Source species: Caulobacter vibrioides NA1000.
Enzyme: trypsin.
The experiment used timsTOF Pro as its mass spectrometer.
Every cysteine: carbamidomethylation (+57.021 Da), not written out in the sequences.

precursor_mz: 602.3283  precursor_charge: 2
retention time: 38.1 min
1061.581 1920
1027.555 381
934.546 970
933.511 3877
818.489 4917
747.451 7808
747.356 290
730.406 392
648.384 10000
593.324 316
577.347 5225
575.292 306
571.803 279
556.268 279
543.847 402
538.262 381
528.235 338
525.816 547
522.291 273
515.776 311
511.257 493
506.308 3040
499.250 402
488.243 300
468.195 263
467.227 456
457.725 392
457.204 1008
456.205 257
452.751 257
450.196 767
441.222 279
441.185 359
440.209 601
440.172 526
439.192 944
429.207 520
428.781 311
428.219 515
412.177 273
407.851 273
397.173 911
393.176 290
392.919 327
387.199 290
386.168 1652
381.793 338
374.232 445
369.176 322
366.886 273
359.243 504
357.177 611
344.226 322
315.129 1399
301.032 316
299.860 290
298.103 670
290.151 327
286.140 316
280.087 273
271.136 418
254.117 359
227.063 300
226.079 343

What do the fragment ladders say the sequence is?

Precursor m/z 602.3283, charge 2+, neutral mass 1202.642 Da.

Series: y; read from: C-terminus; start: water plus a proton (19.018):
y? 359.243: +340.225 = an open gap
y? 506.308: +147.065 = F
y? 577.347: +71.039 = A
y? 648.384: +71.037 = A
y? 747.451: +99.067 = V
y? 818.489: +71.038 = A
y? 933.511: +115.022 = D
y? 1061.581: +128.070 = Q
Delta (MH+ - last y): 142.07 = possibly A + A

With a proton (1.007) as the starting point, the b ladder from the N-terminus reads:
b? 271.136: +270.129 = a gap that fits N + R (order open)
b? 386.168: +115.032 = D
b? 457.204: +71.036 = A
b? 556.268: +99.064 = V

The steps fix [142.07]QDAVAAF[340.225], where a mass stands for residues that they leave open.

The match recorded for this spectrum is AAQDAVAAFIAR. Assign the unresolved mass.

The gap of 142.07 is AA, calculated 142.074.
The gap of 340.225 is IAR, calculated 340.222.
The peptide's calculated mass is 1202.641 Da.

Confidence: 99%
Peak labels: 359.24 (y(3)), 506.31 (y(4)), 577.35 (y(5)), 648.38 (y(6)), 747.45 (y(7)), 374.23 (y(7) 2+), 818.49 (y(8)), 933.51 (y(9)), 1061.58 (y(10)), 271.14 (b(3)), 386.17 (b(4)), 457.20 (b(5)), 556.27 (b(6)), 522.29 (y(10)-H2O 2+), 254.12 (b(3)-NH3), 439.19 (b(5)-H2O), 440.17 (b(5)-NH3), 538.26 (b(6)-H2O), 429.21 (a(5)), 593.32 (parent-H2O 2+), 286.14 (internal-DAV), 290.15 (internal-AAF), 315.13 (internal-AQD), 357.18 (internal-DAVA)